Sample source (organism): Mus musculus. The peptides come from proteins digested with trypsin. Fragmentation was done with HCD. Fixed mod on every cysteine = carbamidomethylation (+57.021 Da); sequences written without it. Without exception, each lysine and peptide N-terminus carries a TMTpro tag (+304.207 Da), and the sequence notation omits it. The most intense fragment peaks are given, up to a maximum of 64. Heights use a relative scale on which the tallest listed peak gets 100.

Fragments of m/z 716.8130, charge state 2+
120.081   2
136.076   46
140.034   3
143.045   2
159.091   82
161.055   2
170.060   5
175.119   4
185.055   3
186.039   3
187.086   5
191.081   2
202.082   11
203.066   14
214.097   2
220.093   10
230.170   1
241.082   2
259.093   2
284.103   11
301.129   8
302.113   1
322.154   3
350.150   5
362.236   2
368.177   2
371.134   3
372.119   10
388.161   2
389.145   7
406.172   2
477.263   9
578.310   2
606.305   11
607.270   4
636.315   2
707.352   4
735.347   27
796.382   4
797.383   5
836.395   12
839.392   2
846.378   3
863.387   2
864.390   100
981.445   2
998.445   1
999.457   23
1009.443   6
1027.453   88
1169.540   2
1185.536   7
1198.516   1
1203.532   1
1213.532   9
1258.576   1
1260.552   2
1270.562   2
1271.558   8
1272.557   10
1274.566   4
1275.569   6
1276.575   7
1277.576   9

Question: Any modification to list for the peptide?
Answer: None to report.

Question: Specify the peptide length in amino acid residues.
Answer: 9 residues long.

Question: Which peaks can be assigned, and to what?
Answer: 136.076 immonium Y | 159.091 immonium W | 202.082 y2-H2O | 203.066 y2-NH3 | 220.093 y2 | 241.082 internal EE-H2O | 259.093 internal EE | 301.129 internal WN | 322.154 internal YW-CO | 350.150 internal YW | 362.236 b1 | 388.161 y3-H2O | 389.145 y3-NH3 | 406.172 y3 | 477.263 b2 | 578.310 a3 | 606.305 b3 | 707.352 a4 | 735.347 b4 | 836.395 a5 | 846.378 b5-H2O | 864.390 b5 | 999.457 a6 | 1009.443 b6-H2O | 1027.453 b6 | 1185.536 a7 | 1213.532 b7

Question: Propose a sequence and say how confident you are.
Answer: GDEEEYWNS
Posterior probability: 99%
Next best: nothing close

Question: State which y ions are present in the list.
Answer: y2 and y3.

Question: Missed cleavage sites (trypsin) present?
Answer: Zero missed sites.

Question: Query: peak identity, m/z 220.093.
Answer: m/z 220.093, ion y2, the last 2 residues (NS), charge 1+.